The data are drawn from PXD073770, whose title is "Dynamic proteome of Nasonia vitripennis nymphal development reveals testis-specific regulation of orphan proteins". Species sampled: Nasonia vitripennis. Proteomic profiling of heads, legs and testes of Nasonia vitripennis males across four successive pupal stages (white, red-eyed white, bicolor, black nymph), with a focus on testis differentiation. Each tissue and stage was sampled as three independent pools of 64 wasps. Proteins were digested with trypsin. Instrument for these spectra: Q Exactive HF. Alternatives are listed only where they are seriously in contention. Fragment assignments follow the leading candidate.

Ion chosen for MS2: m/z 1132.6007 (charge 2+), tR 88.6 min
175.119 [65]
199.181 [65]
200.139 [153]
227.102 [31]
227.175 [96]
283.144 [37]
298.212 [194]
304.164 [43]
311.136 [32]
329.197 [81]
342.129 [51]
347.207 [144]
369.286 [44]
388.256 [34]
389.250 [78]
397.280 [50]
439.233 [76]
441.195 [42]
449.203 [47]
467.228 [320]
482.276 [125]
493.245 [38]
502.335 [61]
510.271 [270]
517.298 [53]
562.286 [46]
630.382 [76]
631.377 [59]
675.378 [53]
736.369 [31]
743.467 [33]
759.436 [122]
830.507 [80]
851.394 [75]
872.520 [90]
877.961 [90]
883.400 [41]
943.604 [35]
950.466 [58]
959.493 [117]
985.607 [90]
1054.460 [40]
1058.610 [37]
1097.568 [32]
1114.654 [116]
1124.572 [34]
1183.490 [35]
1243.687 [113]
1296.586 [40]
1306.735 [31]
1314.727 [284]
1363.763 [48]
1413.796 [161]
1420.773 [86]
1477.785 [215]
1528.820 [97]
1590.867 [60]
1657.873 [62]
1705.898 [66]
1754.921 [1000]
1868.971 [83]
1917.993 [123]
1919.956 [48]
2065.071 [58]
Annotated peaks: {"y1": 175.119, "y3": 389.250, "y4": 502.335, "y5": 631.377, "y6": 759.436, "y7": 872.520, "y8": 985.607, "y9": 1114.654, "y10": 1243.687, "y11": 1314.727, "y12": 1413.796, "y13": 1528.820, "y14": 1657.873, "y15": 1754.921, "y15++": 877.961, "y16": 1917.993, "y16++": 959.493, "b2": 200.139, "b3": 347.207, "b4": 510.271, "b6": 736.369, "b7": 851.394, "b8": 950.466, "b3-H2O": 329.197, "b4-NH3": 493.245, "a4": 482.276, "internal LI-CO": 199.181, "internal PE": 227.102, "internal LI": 227.175, "internal FY-CO": 283.144, "internal FY": 311.136, "internal PED": 342.129, "internal KFY": 439.233, "internal PEDV": 441.195}
Proposed peptide: AKFYPEDVAEELIQEITLR
Assignment confidence: 0.90
Modified residues: none
Calculated monoisotopic mass: 2263.1736 Da
Matched intensity: 67%
Backbone bonds with an ion: 16 of 18
Measured neutral mass: 2263.187 Da